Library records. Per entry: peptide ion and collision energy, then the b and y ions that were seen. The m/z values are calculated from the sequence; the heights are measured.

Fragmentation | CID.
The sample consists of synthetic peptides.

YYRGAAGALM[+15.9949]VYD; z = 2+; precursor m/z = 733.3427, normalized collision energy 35
(297.1081,0.25) <y2>
(396.1765,0.08) <y3>
(462.2403,0.04) <b9²⁺>
(483.2350,0.12) <b3>
(535.7581,0.29) <b10²⁺>
(540.2565,0.04) <b4>
(543.2119,0.18) <y4>
(585.2922,1.00) <b11²⁺>
(611.2936,0.22) <b5>
(651.8110,0.06) <y12²⁺>
(656.2960,0.22) <y5>
(666.8239,1.00) <b12²⁺>
(682.3307,0.22) <b6>
(739.3522,0.04) <b7>
(784.3546,0.12) <y7>
(810.3893,0.27) <b8>
(855.3917,0.14) <y8>
(923.4734,0.35) <b9>
(983.4503,0.08) <y10>
(1070.5088,0.39) <b10>
(1139.5514,0.06) <y11>
(1169.5771,0.80) <b11>

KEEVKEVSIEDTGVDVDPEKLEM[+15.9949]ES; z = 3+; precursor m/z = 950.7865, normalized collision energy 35
(382.1279,0.10) <y3>
(387.1874,0.02) <b3>
(421.7346,0.01) <b7²⁺>
(486.2558,0.07) <b4>
(489.7260,0.02) <y8²⁺>
(511.1704,0.04) <y4>
(521.7926,0.04) <b9²⁺>
(586.3139,0.05) <b10²⁺>
(614.3508,0.06) <b5>
(624.2545,0.05) <y5>
(643.8273,0.30) <b11²⁺>
(694.3512,0.06) <b12²⁺>
(703.8214,0.02) <y12²⁺>
(722.8619,0.13) <b13²⁺>
(732.3322,0.01) <y13²⁺>
(743.3934,0.05) <b6>
(752.3495,0.10) <y6>
(772.3961,0.46) <b14²⁺>
(782.8560,0.05) <y14²⁺>
(829.9096,0.84) <b15²⁺>
(840.3694,0.02) <y15²⁺>
(842.4618,0.24) <b7>
(879.4438,0.73) <b16²⁺>
(881.3921,0.06) <y7>
(904.8907,0.05) <y16²⁺>
(929.4938,0.15) <b8>
(936.9573,0.95) <b17²⁺>
(961.4328,0.06) <y17²⁺>
(978.4448,0.98) <y8>
(985.4836,0.01) <b18²⁺>
(1004.9488,0.06) <y18²⁺>
(1042.5779,0.16) <b9>
(1050.0050,0.20) <b19²⁺>
(1054.4830,0.04) <y19²⁺>
(1093.4718,0.54) <y9>
(1114.0525,0.21) <b20²⁺>
(1170.5945,0.37) <b21²⁺>
(1171.6205,0.26) <b10>
(1183.0518,0.02) <y21²⁺>
(1192.5402,0.23) <y10>
(1232.5859,0.05) <y22²⁺>
(1235.1157,1.00) <b22²⁺>
(1286.6475,0.13) <b11>
(1297.1073,0.05) <y23²⁺>
(1307.5671,0.37) <y11>
(1308.6334,0.74) <b23²⁺>
(1361.6285,0.17) <y24²⁺>
(1387.6951,0.05) <b12>
(1406.6355,0.05) <y12>
(1444.7166,0.02) <b13>
(1463.6570,0.06) <y13>
(1543.7850,0.02) <b14>
(1564.7047,0.07) <y14>
(1658.8119,0.01) <b15>
(1679.7317,0.02) <y15>
(1872.9073,0.04) <b17>

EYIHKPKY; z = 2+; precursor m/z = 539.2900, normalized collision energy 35
(293.1132,0.33) <b2>
(310.1761,0.17) <y2>
(336.6950,0.33) <y5²⁺>
(393.2371,0.42) <y6²⁺>
(407.2289,0.50) <y3>
(448.7531,1.00) <b7²⁺>
(474.7687,0.25) <y7²⁺>
(671.3511,0.17) <b5>
(672.3828,0.67) <y5>
(785.4669,0.25) <y6>

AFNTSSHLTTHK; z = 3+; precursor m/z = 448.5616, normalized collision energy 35
(219.1128,0.14) <b2>
(333.1557,0.02) <b3>
(412.2247,0.02) <y7²⁺>
(429.7089,0.05) <b8²⁺>
(434.2034,0.02) <b4>
(455.7407,0.01) <y8²⁺>
(486.2671,0.01) <y4>
(506.2645,0.12) <y9²⁺>
(563.2860,1.00) <y10²⁺>
(599.3511,0.02) <y5>
(608.2675,0.01) <b6>
(636.8202,0.04) <y11²⁺>

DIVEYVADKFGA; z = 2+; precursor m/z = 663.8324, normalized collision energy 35
(229.1183,0.08) <b2>
(294.1448,0.19) <y3>
(328.1867,0.07) <b3>
(422.2398,0.20) <y4>
(457.2293,0.12) <b4>
(500.2427,0.01) <y9²⁺>
(517.2637,0.23) <b9²⁺>
(537.2667,0.47) <y5>
(549.7769,0.08) <y10²⁺>
(590.7979,0.29) <b10²⁺>
(606.3190,0.07) <y11²⁺>
(608.3038,0.63) <y6>
(619.3086,1.00) <b11²⁺>
(620.2926,0.56) <b5>
(707.3723,0.35) <y7>
(719.3610,0.48) <b6>
(790.3981,0.34) <b7>
(870.4356,0.28) <y8>
(905.4251,0.23) <b8>
(999.4782,0.19) <y9>
(1033.5200,0.68) <b9>
(1098.5466,0.09) <y10>
(1180.5885,0.69) <b10>
(1237.6100,0.04) <b11>

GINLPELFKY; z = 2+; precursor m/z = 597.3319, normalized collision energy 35
(182.0812,0.06) <y1>
(285.1557,0.29) <b3>
(310.1761,0.81) <y2>
(398.2398,0.35) <b4>
(398.7156,0.04) <y6²⁺>
(457.2445,0.12) <y3>
(495.2926,0.02) <b5>
(506.7949,0.08) <b9²⁺>
(512.2791,0.18) <y8²⁺>
(570.3286,0.05) <y4>
(624.3351,0.04) <b6>
(699.3712,0.02) <y5>
(737.4192,0.10) <b7>
(796.4240,0.99) <y6>
(884.4876,1.00) <b8>
(909.5081,0.14) <y7>
(1012.5826,0.26) <b9>
(1023.5510,0.26) <y8>

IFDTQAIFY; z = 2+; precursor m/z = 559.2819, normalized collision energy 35
(182.0812,0.42) <y1>
(261.1598,0.08) <b2>
(329.1496,1.00) <y2>
(376.1867,0.06) <b3>
(442.2336,0.15) <y3>
(477.2344,0.59) <b4>
(513.2708,0.52) <y4>
(605.2930,0.20) <b5>
(641.3293,0.03) <y5>
(676.3301,0.17) <b6>
(742.3770,0.21) <y6>
(789.4141,1.00) <b7>
(857.4039,0.06) <y7>
(936.4825,0.97) <b8>

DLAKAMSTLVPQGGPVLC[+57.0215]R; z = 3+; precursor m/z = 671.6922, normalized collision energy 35
(448.2337,0.02) <y3>
(466.2495,0.03) <b9²⁺>
(492.2582,1.00) <y9²⁺>
(515.7837,0.07) <b10²⁺>
(541.7924,0.04) <y10²⁺>
(564.3101,0.01) <b11²⁺>
(598.3344,0.01) <y11²⁺>
(628.3394,0.01) <b12²⁺>
(630.3279,0.02) <b6>
(644.3549,0.04) <y5>
(648.8583,0.01) <y12²⁺>
(656.8501,0.03) <b13²⁺>
(685.3608,0.01) <b14²⁺>
(701.3763,0.02) <y6>
(758.3978,0.04) <y7>
(783.4214,0.01) <b16²⁺>
(818.4077,0.03) <b8>
(839.9634,0.01) <b17²⁺>
(886.4564,0.01) <y8>
(892.9791,0.01) <y17²⁺>
(919.9788,0.01) <b18²⁺>
(931.4918,0.07) <b9>
(983.5091,0.17) <y9>
(1030.5602,0.31) <b10>

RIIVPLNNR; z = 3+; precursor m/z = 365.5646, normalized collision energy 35
(175.1190,0.05) <y1>
(202.1060,0.02) <y3²⁺>
(241.6761,0.08) <b4²⁺>
(258.6481,0.02) <y4²⁺>
(270.1924,0.02) <b2>
(289.1619,0.05) <y2>
(290.2025,0.61) <b5²⁺>
(307.1745,1.00) <y5²⁺>
(346.7445,0.37) <b6²⁺>
(356.7086,0.28) <y6²⁺>
(383.2765,0.35) <b3>
(403.2048,0.60) <y3>
(403.7660,0.12) <b7²⁺>
(460.7874,0.03) <b8²⁺>
(469.7927,0.01) <y8²⁺>
(482.3449,0.90) <b4>
(516.2889,0.13) <y4>
(613.3416,0.31) <y5>
(692.4818,0.01) <b6>

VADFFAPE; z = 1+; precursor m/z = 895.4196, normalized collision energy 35
(316.1503,0.12) <y3>
(433.2082,0.48) <b4>
(463.2187,0.37) <y4>
(580.2766,1.00) <b5>
(651.3137,0.18) <b6>
(725.3141,0.10) <y6>
(748.3665,0.30) <b7>
(796.3512,0.24) <y7>

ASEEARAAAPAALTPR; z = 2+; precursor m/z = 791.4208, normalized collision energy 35
(272.1717,0.04) <y2>
(373.2194,0.04) <y3>
(393.6907,0.01) <b8²⁺>
(417.1616,0.03) <b4>
(477.7356,0.03) <b10²⁺>
(486.3035,0.03) <y4>
(488.1987,0.03) <b5>
(513.2542,0.07) <b11²⁺>
(547.8251,0.06) <y11²⁺>
(548.7727,0.07) <b12²⁺>
(557.3406,0.03) <y5>
(583.3436,1.00) <y12²⁺>
(605.3148,0.01) <b13²⁺>
(628.3777,0.04) <y6>
(644.2998,0.17) <b6>
(647.8649,0.56) <y13²⁺>
(655.8386,0.04) <b14²⁺>
(704.3650,0.03) <b15²⁺>
(712.3862,0.06) <y14²⁺>
(715.3369,0.04) <b7>
(725.4304,0.47) <y7>
(755.9023,0.09) <y15²⁺>
(796.4676,0.11) <y8>
(857.4112,0.20) <b9>
(867.5047,0.27) <y9>
(938.5418,0.49) <y10>
(954.4639,0.01) <b10>
(1025.5011,0.07) <b11>
(1096.5382,0.14) <b12>
(1209.6222,0.17) <b13>
(1310.6699,0.23) <b14>
(1407.7227,0.03) <b15>

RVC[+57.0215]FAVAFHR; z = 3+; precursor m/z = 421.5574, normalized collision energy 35
(175.1190,0.07) <y1>
(230.1268,0.10) <y3²⁺>
(265.6453,0.24) <y4²⁺>
(282.1416,0.06) <b4²⁺>
(312.1779,0.20) <y2>
(315.1795,0.23) <y5²⁺>
(317.6601,0.32) <b5²⁺>
(350.6981,0.04) <y6²⁺>
(367.1943,0.14) <b6²⁺>
(402.7129,0.15) <b7²⁺>
(416.2075,0.16) <b3>
(459.2463,0.64) <y3>
(530.2834,1.00) <y4>
(544.7766,0.06) <b9²⁺>
(553.7819,0.02) <y9²⁺>
(563.2759,0.36) <b4>
(629.3518,0.33) <y5>
(634.3130,0.74) <b5>
(700.3889,0.03) <y6>
(733.3814,0.27) <b6>
(804.4185,0.08) <b7>
(951.4869,0.02) <b8>

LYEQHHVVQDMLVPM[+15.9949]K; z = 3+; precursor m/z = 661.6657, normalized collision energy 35
(245.6383,0.08) <y4²⁺>
(277.1547,0.11) <b2>
(294.1482,0.04) <y2>
(391.2010,0.89) <y3>
(404.6905,0.08) <b6²⁺>
(406.1973,0.04) <b3>
(454.2247,0.30) <b7²⁺>
(489.2434,0.13) <y8²⁺>
(490.2694,0.40) <y4>
(503.7589,0.57) <b8²⁺>
(534.2559,0.04) <b4>
(538.7776,0.06) <y9²⁺>
(567.7881,0.49) <b9²⁺>
(588.3118,0.02) <y10²⁺>
(603.3535,0.32) <y5>
(625.3016,1.00) <b10²⁺>
(671.3148,0.04) <b5>
(690.8219,0.62) <b11²⁺>
(725.3707,0.15) <y12²⁺>
(734.3939,0.28) <y6>
(747.3639,0.96) <b12²⁺>
(789.4000,0.11) <y13²⁺>
(796.8981,0.83) <b13²⁺>
(808.3737,0.13) <b6>
(845.4245,0.25) <b14²⁺>
(849.4209,0.34) <y7>
(853.9213,0.68) <y14²⁺>
(907.4421,0.15) <b7>
(918.9422,0.04) <b15²⁺>
(935.4529,0.19) <y15²⁺>
(977.4794,0.28) <y8>
(1006.5105,0.15) <b8>
(1076.5479,0.13) <y9>
(1175.6163,0.02) <y10>
(1592.7889,0.02) <b13>